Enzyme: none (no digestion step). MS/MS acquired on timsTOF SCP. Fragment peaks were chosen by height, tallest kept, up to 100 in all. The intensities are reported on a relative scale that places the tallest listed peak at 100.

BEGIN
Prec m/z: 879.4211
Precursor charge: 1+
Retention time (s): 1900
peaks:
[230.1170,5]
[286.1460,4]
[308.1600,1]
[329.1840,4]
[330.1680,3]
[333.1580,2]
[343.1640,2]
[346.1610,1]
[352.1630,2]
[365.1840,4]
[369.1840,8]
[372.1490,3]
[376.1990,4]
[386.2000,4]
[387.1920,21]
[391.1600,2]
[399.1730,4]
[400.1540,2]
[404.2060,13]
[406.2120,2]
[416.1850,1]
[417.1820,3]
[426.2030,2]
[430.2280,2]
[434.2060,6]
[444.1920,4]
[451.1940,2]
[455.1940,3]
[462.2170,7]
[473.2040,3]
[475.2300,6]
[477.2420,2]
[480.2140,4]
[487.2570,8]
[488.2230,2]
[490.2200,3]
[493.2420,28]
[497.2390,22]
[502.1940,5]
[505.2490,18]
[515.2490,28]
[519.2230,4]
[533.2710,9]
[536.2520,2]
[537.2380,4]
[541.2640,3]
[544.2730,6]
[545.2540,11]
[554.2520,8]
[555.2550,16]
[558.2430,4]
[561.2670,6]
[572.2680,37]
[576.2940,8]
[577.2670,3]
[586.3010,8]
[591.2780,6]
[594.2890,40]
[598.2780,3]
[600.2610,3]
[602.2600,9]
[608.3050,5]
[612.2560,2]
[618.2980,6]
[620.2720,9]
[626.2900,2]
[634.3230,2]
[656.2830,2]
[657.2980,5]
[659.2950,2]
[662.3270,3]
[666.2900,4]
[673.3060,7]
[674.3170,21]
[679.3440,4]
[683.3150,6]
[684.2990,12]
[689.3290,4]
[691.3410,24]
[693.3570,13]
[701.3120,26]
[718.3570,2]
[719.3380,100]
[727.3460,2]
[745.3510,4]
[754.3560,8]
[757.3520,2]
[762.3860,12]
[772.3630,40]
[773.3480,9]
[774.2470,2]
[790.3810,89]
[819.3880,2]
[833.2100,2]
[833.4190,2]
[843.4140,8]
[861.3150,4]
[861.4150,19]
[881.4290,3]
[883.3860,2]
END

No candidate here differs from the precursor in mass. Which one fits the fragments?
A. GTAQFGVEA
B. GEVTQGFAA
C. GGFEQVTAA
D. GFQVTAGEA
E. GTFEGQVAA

Candidate B.

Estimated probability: 0.99
Identified fragments:
* 719.3380 = b_7
* 790.3810 = b_8
* 594.2890 = y_6
* 772.3630 = b_8-18
* 572.2680 = b_6
* 515.2490 = b_5
* 493.2420 = y_5
* 691.3410 = a_7
* 497.2390 = b_5-18
* 387.1920 = b_4
* 861.4150 = precursor-18
* 693.3570 = y_7
* 762.3860 = a_8
* 773.3480 = b_8-17
* 554.2520 = b_6-18
* 487.2570 = a_5
* 369.1840 = b_4-18
* 434.2060 = internal-TQGF
* 544.2730 = a_6
* 230.1170 = internal-TQ
* 329.1840 = internal-VTQ
* 365.1840 = y_4
* 386.2000 = internal-VTQG
* 286.1460 = b_3
* 577.2670 = y_6-17
* 330.1680 = internal-EVT
* 333.1580 = internal-QGF
* 308.1600 = y_3